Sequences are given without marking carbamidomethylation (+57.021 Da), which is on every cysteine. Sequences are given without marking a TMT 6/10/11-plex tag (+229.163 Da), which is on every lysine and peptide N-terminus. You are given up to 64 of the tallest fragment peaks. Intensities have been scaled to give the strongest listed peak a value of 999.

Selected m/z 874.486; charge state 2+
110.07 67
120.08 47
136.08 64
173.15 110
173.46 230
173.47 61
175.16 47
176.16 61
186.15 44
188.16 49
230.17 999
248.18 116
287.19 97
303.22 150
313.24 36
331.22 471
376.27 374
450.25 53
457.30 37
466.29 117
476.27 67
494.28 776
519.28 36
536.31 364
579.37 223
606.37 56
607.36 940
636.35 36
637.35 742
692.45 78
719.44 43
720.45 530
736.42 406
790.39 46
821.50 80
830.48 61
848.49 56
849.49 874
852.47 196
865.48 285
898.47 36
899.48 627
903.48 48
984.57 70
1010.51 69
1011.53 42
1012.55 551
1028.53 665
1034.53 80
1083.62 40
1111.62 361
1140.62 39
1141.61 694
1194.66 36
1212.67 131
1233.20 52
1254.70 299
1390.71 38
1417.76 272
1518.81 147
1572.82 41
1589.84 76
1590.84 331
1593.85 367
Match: TYIIEYVTCK 99%
Source protein: Initiation factor 2 beta-like protein (CTHT_0051270, G0SDC3)
Marked peaks: 376.27 = y1 +K | 536.31 = y2 +C | 637.35 = y3 +T | 736.42 = y4 +V | 899.48 = y5 +Y | 1028.53 = y6 +E | 1141.61 = y7 +I | 1254.70 = y8 +I | 1417.76 = y9 +Y | 331.22 = b1 +T | 494.28 = b2 +Y | 607.36 = b3 +I | 720.45 = b4 +I | 849.49 = b5 +E | 1012.55 = b6 +Y | 1111.62 = b7 +V | 1212.67 = b8 +T | 519.28 = y2-NH3 | 1010.51 = y6-H2O | 476.27 = b2-H2O | 1194.66 = b8-H2O | 303.22 = a1 | 466.29 = a2 | 579.37 = a3 | 692.45 = a4 | 821.50 = a5 | 1083.62 = a7 | 865.48 = p-H2O++ | 136.08 = imm Y | 230.17 = tag ion

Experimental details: The sample derives from Thermochaetoides thermophila. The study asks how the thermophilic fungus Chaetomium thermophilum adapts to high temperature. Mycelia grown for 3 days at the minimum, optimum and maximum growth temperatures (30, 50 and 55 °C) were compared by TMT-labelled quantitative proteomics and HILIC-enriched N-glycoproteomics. Digestion protease: trypsin. Instrument = Q Exactive Plus; fragmentation = HCD.